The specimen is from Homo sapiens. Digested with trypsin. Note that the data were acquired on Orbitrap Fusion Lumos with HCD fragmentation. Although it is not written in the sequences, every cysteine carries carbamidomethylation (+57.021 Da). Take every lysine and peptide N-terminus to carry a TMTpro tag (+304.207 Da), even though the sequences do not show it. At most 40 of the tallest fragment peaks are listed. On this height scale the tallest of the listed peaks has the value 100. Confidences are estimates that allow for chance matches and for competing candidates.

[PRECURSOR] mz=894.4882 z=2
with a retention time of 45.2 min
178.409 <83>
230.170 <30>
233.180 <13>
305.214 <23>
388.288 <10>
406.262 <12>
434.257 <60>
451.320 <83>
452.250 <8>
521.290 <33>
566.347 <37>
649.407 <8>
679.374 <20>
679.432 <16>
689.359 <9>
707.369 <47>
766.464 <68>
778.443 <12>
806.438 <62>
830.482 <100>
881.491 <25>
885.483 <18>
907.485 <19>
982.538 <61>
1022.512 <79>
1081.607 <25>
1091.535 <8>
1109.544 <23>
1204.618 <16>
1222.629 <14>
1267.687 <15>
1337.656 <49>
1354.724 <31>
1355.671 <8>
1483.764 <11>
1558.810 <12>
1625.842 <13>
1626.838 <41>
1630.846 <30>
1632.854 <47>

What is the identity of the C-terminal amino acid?
It is lysine (K).

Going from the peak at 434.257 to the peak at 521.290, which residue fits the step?
A gap of 87.033 fits serine (S), residue mass 87.032.

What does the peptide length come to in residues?
The peptide has 10 residues.

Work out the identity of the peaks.
- tag ion, 305.214
- a1, 406.262
- b1, 434.257
- y1, 451.320
- b2, 521.290
- y2, 566.347
- a3, 679.374
- y3, 679.432
- b3-H2O, 689.359
- b3, 707.369
- y4, 766.464
- a4, 778.443
- b4, 806.438
- y5, 881.491
- precursor-H2O^2, 885.483
- b5, 907.485
- y6, 982.538
- b6, 1022.512
- y7, 1081.607
- b7-H2O, 1091.535
- b7, 1109.544
- b8-H2O, 1204.618
- b8, 1222.629
- y8, 1267.687
- b9, 1337.656
- y9, 1354.724

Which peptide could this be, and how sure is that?
ESWVTDSIDK
Probability correct: 99%

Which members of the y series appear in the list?
y1, y2, y3, y4, y5, y6, y7, y8 and y9.

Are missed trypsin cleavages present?
No missed sites.